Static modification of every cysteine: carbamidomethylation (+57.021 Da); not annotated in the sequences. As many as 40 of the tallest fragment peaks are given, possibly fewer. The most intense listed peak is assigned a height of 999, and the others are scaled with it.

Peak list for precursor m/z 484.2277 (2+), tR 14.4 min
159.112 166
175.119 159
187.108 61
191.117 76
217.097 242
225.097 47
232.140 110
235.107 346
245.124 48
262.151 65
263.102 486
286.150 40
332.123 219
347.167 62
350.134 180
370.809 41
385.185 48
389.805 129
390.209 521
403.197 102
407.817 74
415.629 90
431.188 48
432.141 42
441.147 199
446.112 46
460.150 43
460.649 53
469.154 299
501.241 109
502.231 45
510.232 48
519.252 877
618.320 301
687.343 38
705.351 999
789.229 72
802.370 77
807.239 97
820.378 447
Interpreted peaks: 705.351 -> y7; 519.252 -> y5; 390.209 -> y4; 263.102 -> b2; 820.378 -> y8; 235.107 -> a2; 618.320 -> y6; 332.123 -> b3-18; 350.134 -> b3; 159.112 -> int(SV-28); 175.119 -> y1; 501.241 -> y5-18; 802.370 -> y8-18; 262.151 -> y2; 187.108 -> int(SV); 431.188 -> b4-18; 245.124 -> y2-17; 687.343 -> y7-18
Proposed sequence: FDSVEGASR
Confidence: very high
Molecular formula: C40H62N12O16
Monoisotopic mass: 966.4407 Da
Error: +0.2 ppm
Explained intensity: 72%
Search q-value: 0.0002
Neutral mass: 966.441 Da
Stretches of unproven order: G6-A7

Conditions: The biological material was derived from Nicotiana benthamiana. Agroinfiltrated leaves; biotin-labelled proteins enriched on streptavidin beads, or GFP-fusions immunoprecipitated with anti-GFP nanobody beads; on-bead or S-trap trypsin digestion; C18 nanoLC, Q Exactive Plus positive mode, top-10 DDA. Recorded for this sample: material: leaf; treatment: AZD-8055 (TOR inhibitor); dose: 10 µM. Protease for the digest: trypsin. Fragmentation used: HCD.